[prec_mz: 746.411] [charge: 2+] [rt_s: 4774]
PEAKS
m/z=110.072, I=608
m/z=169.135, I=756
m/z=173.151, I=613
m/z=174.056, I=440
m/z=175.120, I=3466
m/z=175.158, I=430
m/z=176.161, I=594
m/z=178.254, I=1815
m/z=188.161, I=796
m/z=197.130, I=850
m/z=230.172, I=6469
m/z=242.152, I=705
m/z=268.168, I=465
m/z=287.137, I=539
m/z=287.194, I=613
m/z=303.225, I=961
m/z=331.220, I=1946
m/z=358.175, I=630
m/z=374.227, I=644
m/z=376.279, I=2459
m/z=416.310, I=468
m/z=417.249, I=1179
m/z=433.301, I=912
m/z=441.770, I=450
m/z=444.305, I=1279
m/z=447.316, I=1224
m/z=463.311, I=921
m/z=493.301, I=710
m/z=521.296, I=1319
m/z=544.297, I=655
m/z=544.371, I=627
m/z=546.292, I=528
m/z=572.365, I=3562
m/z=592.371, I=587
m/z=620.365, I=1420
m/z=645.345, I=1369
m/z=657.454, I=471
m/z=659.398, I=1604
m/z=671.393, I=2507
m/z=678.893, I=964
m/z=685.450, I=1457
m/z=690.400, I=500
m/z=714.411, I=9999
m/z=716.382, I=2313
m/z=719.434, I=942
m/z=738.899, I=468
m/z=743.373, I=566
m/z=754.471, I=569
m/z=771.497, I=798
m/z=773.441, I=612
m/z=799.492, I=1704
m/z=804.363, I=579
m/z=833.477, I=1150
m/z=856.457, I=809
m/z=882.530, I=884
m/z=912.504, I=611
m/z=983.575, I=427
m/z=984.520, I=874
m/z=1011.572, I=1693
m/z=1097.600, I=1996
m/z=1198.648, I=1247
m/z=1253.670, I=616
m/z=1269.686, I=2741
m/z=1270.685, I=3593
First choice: [TMT6plex]-TLQLNM[Oxidation]ELER (prob. 0.99)
Modified residues: a TMT 6/10/11-plex tag on the N-terminus and oxidation on M6
Monoisotopic mass: 1490.7966 Da
Explained intensity: 49%
Backbone bonds with an ion: 8 of 9
Protein: Bacterioferritin (Dhaf_0056, B8FY20)
Position in protein: 92-101
Residues whose order the peaks leave open: L8-E9
Fragment annotation:
175.120: y1
230.172: cleaved tag
287.137: y2-NH3
303.225: a1
331.220: b1
416.310: a2
417.249: y3
444.305: b2
544.371: a3
546.292: y4
572.365: b3
657.454: a4
685.450: b4
714.411: precursor-CH4SO 2+
743.373: y6-CH4SO
771.497: a5
799.492: b5
856.457: y7-CH4SO
882.530: b6-CH4SO
984.520: y8-CH4SO
1011.572: b7-CH4SO
1097.600: y9-CH4SO
Probable second peptide in the scan: [TMT6plex]-GSFVVNPEGK[TMT6plex]/2 at m/z 746.44, with b2 374.227, y1 376.279, y2 433.301, b3 521.296, b4 620.365, y4 659.398, b5 719.434, y5 773.441, b6 833.477

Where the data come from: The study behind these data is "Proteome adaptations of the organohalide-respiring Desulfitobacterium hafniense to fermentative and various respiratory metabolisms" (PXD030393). The origin of the sample is Desulfitobacterium hafniense DCB-2. Sample conditions: strain: DCB-2; material: cells; extract: OFF-Gel peptide fraction; fraction: 02. Proteolytic enzyme: trypsin. How were the spectra acquired? On Orbitrap Fusion Lumos, using HCD.